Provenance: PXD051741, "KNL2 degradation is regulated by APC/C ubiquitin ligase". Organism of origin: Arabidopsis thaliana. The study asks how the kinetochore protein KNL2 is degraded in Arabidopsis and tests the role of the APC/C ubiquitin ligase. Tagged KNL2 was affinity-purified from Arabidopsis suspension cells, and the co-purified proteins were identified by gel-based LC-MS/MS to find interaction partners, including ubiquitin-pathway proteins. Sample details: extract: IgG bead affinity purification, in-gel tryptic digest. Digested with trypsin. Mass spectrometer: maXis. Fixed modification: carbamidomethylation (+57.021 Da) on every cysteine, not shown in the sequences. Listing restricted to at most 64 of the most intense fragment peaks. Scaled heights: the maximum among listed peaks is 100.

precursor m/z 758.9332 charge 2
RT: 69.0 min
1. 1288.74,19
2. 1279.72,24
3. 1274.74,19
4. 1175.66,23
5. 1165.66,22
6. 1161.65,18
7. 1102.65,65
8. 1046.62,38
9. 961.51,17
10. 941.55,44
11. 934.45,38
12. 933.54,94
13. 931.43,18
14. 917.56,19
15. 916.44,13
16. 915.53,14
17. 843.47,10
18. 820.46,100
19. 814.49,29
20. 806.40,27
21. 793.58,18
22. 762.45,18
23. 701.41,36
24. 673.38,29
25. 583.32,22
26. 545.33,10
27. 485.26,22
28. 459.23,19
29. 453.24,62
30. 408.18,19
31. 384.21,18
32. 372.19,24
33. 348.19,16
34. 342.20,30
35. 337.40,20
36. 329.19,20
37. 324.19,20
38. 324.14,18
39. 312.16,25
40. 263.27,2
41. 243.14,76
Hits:
* ELVELLFQEGLVK, 0.99
Modifications: none; Theoretical neutral mass: 1515.8548 Da; Precursor mass error: -2.0 ppm; Intensity explained: 44%
Ions assigned: 545.33 y5 | 673.38 y6 | 820.46 y7 | 933.54 y8 | 1046.62 y9 | 1175.66 y10 | 1274.74 y11 | 243.14 b2 | 342.20 b3 | 915.53 y8-H2O | 324.19 b3-H2O | 453.24 b4-H2O